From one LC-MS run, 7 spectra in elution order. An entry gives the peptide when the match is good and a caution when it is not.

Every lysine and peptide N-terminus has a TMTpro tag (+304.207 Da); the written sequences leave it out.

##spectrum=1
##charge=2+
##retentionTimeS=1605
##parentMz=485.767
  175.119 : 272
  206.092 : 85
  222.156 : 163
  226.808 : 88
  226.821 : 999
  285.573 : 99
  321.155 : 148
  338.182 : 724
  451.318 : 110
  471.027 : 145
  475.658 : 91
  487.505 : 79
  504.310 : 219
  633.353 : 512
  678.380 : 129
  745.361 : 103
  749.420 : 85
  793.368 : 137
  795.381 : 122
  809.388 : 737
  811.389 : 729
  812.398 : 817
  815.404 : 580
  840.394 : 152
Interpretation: no reliable match

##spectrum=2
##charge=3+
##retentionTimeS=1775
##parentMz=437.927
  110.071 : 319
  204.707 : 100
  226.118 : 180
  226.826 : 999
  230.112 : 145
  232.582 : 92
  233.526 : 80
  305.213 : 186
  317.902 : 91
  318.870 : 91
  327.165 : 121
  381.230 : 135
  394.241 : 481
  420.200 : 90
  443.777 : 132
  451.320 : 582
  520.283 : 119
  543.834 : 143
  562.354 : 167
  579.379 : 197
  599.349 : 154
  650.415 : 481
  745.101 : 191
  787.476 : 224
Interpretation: not identified

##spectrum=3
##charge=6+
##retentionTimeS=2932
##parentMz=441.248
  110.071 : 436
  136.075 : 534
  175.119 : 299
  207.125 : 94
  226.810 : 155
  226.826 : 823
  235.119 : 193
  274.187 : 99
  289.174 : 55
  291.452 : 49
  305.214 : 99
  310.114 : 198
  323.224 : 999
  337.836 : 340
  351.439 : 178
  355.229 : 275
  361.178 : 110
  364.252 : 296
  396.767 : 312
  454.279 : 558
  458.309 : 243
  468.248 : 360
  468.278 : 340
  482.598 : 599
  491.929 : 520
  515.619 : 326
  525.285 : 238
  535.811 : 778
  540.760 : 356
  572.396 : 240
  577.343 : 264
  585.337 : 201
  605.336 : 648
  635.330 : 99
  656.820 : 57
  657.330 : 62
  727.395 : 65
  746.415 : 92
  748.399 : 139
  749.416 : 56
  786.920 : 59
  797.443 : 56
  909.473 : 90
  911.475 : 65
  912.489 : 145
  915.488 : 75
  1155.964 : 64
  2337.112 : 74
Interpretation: no reliable match

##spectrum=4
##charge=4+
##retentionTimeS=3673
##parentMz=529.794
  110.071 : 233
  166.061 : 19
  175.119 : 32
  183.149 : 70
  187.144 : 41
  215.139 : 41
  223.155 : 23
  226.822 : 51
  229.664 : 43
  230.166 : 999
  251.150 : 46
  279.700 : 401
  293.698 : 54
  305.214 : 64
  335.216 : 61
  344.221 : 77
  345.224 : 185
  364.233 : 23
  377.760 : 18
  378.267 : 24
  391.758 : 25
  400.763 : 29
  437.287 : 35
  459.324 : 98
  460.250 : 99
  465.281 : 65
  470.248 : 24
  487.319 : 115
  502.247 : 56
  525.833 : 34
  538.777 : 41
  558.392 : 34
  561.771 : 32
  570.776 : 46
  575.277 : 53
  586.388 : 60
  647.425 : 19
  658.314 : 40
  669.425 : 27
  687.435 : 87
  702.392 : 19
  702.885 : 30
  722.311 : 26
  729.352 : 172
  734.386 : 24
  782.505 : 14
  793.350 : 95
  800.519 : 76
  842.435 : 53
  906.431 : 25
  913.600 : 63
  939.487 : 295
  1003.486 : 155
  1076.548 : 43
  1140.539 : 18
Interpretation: not identified

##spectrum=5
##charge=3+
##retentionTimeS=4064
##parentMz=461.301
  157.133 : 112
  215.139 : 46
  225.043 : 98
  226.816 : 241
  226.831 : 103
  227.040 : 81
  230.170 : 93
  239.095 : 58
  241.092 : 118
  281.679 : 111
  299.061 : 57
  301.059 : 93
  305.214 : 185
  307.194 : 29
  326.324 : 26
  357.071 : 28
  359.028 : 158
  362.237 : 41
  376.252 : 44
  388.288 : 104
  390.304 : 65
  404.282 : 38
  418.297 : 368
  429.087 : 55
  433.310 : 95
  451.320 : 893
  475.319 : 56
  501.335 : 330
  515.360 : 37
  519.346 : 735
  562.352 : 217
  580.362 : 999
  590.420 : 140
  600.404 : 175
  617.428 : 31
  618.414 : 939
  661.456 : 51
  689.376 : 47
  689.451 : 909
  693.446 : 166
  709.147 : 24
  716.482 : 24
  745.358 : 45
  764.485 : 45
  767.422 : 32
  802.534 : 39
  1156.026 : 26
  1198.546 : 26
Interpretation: ITVAIEK
Certainty: fairly confident
Also possible: none found
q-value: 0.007
Protein's organism: Bdellovibrio bacteriovorus
Stretches of unproven order: none
Peak identities:
y2-H2O(2+)	281.68
whole tag	305.21
a1	390.30
b1	418.30
y1-H2O	433.31
y1	451.32
b2-H2O	501.34
b2	519.35
y2-H2O	562.35
y2	580.36
a3	590.42
b3-H2O	600.40
b3	618.41
a4	661.46
b4	689.45
y3	693.45
y4	764.49
b5	802.53

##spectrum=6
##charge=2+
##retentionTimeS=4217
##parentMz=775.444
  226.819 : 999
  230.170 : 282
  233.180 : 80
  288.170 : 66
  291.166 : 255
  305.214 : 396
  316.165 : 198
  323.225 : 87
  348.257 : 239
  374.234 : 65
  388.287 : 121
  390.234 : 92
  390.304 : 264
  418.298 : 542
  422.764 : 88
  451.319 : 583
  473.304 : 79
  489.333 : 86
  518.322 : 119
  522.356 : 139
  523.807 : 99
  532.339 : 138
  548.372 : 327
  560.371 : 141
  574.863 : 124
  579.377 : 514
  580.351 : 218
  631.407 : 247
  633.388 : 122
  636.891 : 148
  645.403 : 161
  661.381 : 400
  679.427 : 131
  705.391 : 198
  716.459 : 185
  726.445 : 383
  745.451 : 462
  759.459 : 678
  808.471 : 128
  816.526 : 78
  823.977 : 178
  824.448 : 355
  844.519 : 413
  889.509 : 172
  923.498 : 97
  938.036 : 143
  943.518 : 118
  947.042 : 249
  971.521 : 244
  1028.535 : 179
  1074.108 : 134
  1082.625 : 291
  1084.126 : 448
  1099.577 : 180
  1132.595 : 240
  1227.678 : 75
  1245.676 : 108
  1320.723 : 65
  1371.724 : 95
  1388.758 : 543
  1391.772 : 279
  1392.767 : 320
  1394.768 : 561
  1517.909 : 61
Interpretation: LNEYFGAK
Certainty: fairly confident
Also possible: none found
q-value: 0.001
Protein's organism: Bdellovibrio bacteriovorus
Stretches of unproven order: none
Peak identities:
whole tag	305.21
a1	390.30
b1	418.30
y1	451.32
y2	522.36
b2	532.34
y3	579.38
a3	633.39
b3	661.38
y4	726.45
b4	824.45
y5	889.51
a5	943.52
b5	971.52
b6	1028.54
b7	1099.58
y7	1132.60
Probable second peptide in the scan: RRPYSVILLDEVEK (3+), giving y3 679.43, y4 808.47, y5 923.50, b10 1517.91

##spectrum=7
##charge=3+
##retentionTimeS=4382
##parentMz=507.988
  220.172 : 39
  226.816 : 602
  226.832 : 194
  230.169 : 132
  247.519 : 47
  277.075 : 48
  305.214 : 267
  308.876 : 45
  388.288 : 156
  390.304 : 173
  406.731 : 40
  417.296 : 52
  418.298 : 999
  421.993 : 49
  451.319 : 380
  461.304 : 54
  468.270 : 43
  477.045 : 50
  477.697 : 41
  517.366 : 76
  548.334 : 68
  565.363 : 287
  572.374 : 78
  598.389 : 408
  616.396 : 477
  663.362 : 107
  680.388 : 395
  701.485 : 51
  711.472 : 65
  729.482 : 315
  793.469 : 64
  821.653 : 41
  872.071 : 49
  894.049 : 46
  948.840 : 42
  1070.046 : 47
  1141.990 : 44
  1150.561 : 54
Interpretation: IPTIIDNK
Certainty: fairly confident
Also possible: none found
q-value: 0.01
Protein's organism: Bdellovibrio bacteriovorus
Stretches of unproven order: P2-T3
Peak identities:
whole tag	305.21
a1	390.30
b1	418.30
y1	451.32
y2-NH3	548.33
y2	565.36
b3-H2O	598.39
b3	616.40
y3-NH3	663.36
y3	680.39
a4	701.49
b4-H2O	711.47
b4	729.48
y4	793.47

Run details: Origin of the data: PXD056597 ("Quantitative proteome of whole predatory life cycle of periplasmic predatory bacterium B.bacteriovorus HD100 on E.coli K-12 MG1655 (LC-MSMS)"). The origin of the sample is Bdellovibrio bacteriovorus HD100. The sample: strain: HD100 and K-12 MG1655; material: cell pellet; genotype: wild type; medium: Ca/HEPES buffer. The protease used was trypsin. Instrument for these spectra: Orbitrap Fusion Lumos.